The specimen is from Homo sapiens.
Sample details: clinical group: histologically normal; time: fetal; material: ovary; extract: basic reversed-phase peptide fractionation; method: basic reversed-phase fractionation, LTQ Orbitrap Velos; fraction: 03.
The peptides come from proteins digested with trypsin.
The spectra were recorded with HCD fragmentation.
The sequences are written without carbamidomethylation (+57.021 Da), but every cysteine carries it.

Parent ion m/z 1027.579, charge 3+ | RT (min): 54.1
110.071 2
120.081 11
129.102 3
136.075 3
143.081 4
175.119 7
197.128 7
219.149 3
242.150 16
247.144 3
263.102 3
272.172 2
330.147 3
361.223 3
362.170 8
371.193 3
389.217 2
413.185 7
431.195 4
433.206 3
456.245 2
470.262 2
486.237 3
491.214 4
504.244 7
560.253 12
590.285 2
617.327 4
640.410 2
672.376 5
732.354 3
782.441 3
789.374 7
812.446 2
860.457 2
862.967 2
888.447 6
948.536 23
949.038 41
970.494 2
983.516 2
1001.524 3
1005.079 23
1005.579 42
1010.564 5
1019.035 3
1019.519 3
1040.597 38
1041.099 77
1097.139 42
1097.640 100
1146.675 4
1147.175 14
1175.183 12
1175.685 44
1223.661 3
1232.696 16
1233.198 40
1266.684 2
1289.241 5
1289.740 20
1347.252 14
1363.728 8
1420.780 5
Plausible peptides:
* AAVFDLDGVLALPAVFGVLGRTEEALALPR	probable
PTMs: none; Calculated monoisotopic mass: 3079.7070 Da; Explained intensity: 74%; From protein: Bifunctional epoxide hydrolase 2 (EPHX2, P34913); Species: Homo sapiens; Neutral mass: 3079.715 Da; Order not fixed by the main ion series: P13-E24, A25-L28
Peak assignments:
- y1, 175.119
- y2, 272.172
- y6, 640.410
- y18^2+, 948.536
- y19^2+, 1005.079
- y20^2+, 1040.597
- y21^2+, 1097.139
- y22^2+, 1146.675
- y23^2+, 1175.183
- y24^2+, 1232.696
- y25^2+, 1289.241
- b2, 143.081
- b3, 242.150
- b4, 389.217
- b5, 504.244
- b6, 617.327
- b7, 732.354
- b8, 789.374
- b9, 888.447
- b10, 1001.524
- b5-18, 486.237
- b10-18, 983.516
- a4, 361.223
- int. VFD, 362.170
- int. AVFD, 433.206
- int. FDLD, 491.214
- imm F, 120.081
- y18^2+ isotope, 949.038
- y19^2+ isotope, 1005.579
- y20^2+ isotope, 1041.099
- y21^2+ isotope, 1097.640
- y24^2+ isotope, 1233.198